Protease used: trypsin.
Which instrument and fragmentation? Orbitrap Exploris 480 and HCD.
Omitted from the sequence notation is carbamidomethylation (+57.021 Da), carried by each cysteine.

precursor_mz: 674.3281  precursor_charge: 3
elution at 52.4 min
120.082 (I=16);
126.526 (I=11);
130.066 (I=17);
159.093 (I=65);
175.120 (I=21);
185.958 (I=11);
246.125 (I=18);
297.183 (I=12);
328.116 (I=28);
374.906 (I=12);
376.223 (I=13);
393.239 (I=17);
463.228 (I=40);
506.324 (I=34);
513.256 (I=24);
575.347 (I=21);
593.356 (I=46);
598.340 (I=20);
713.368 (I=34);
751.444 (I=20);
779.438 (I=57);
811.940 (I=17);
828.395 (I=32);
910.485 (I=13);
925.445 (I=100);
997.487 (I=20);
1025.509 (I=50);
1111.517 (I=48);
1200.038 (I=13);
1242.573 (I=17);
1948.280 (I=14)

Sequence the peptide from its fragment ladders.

The uncharged mass of the precursor at m/z 674.3281 (3+) is 2019.962 Da.

y series read C-terminus first; origin at water plus a proton (19.018):
y1 175.120: +156.102 = R
y? 598.340: +423.220 = residues left unassigned
y? 713.368: +115.028 = D
y? 828.395: +115.027 = D
y? 925.445: +97.050 = P
y? 1111.517: +186.072 = a gap consistent with W, or A + D, or E + G
MH+ - last y ion: 909.45 = residues left unassigned

b ladder, read from the N-terminal end, beginning with a proton (1.007):
b? 393.239: +392.232 = residues left unassigned
b? 506.324: +113.085 = L/I
b? 593.356: +87.032 = S
b? 779.438: +186.082 = W
b? 910.485: +131.047 = M
b? 1025.509: +115.024 = D

From b 1025.509, y 925.445 and the neutral mass: 71.02 = A

Putting the steps together: [392.232 Da]LSWMDAPDD[423.220 Da]R. This is not a full sequence. I and L are not distinguished.

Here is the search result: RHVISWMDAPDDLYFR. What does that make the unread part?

RHV accounts for the 392.232 gap (calc. 392.228).
LYF accounts for the 423.220 gap (calc. 423.216).
Peptide mass: 2019.963 Da (calculated).

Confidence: 99%
Peak annotations:
| m/z | ion |
|---|---|
| 120.082 | imm F |
| 159.093 | imm W |
| 175.120 | y1+ |
| 297.183 | b5++ |
| 328.116 | PDD internal |
| 393.239 | b3+ |
| 463.228 | y7++ |
| 506.324 | b4+ |
| 513.256 | b8++ |
| 575.347 | b5-H2O+ |
| 593.356 | b5+ |
| 598.340 | y4+ |
| 713.368 | y5+ |
| 751.444 | a6+ |
| 779.438 | b6+ |
| 828.395 | y6+ |
| 910.485 | b7+ |
| 925.445 | y7+ |
| 1025.509 | b8+ |
| 1111.517 | y9+ |